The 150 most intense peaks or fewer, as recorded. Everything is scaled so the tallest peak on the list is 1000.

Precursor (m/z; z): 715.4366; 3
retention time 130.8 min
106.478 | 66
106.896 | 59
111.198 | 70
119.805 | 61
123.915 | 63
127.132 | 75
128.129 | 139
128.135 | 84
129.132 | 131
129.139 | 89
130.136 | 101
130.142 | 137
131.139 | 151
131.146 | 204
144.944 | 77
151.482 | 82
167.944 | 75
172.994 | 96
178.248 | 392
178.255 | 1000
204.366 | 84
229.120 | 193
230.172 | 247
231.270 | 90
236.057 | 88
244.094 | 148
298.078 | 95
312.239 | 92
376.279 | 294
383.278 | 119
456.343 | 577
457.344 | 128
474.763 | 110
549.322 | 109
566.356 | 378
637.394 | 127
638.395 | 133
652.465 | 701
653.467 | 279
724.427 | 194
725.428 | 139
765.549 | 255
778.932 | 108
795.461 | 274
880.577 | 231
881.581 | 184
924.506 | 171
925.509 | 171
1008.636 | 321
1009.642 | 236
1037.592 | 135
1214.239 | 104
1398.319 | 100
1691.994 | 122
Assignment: [TMT6plex]-LIPVLDQVLEASAW[Trp->Kynurenin]K[TMT6plex]
Posterior probability: 90%
Modifications: a TMT 6/10/11-plex tag on the N-terminus, oxidation to kynurenine on W14 and a TMT 6/10/11-plex tag on K15 | Error: +10.3 ppm | Matched intensity: 67% | Backbone bonds with an ion: 12 of 14 | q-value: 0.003 | Species: Desulfitobacterium hafniense
Identified fragments: 376.279 = y1; 566.356 = y2; 637.394 = y3; 724.427 = y4; 795.461 = y5; 924.506 = y6; 1037.592 = y7; 456.343 = b2; 652.465 = b4; 765.549 = b5; 880.577 = b6; 1008.636 = b7; 549.322 = y2-NH3; 229.120 = internal LD; 244.094 = internal DQ; 230.172 = whole tag; 127.132 = reporter; 128.129 = reporter; 128.135 = reporter; 129.132 = reporter; 129.139 = reporter; 130.136 = reporter; 130.142 = reporter; 131.139 = reporter; 131.146 = reporter; 457.344 = b2 M+1; 653.467 = b4 M+1; 725.428 = y4 M+1; 881.581 = b6 M+1; 925.509 = y6 M+1; 1009.642 = b7 M+1

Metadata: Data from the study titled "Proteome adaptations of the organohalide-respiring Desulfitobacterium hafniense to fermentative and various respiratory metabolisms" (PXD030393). The sample was obtained from Desulfitobacterium hafniense DCB-2. Desulfitobacterium hafniense strain DCB-2 was grown in six conditions (pyruvate fermentation and five respiratory combinations of electron donors: pyruvate, lactate, H2; and acceptors: fumarate, the organohalide 3-chloro-4-hydroxyphenylacetate) to identify proteins linked to each energy metabolism. Triplicate cultures (18 samples) were split over two TMT10plex sets with a pooled bridge channel, each set fractionated into 12 OFF-Gel fractions. The sample: strain: DCB-2; material: cells; extract: OFF-Gel peptide fraction; fraction: 02. The proteins underwent trypsin digestion. Instrument = Orbitrap Fusion Lumos; fragmentation = HCD.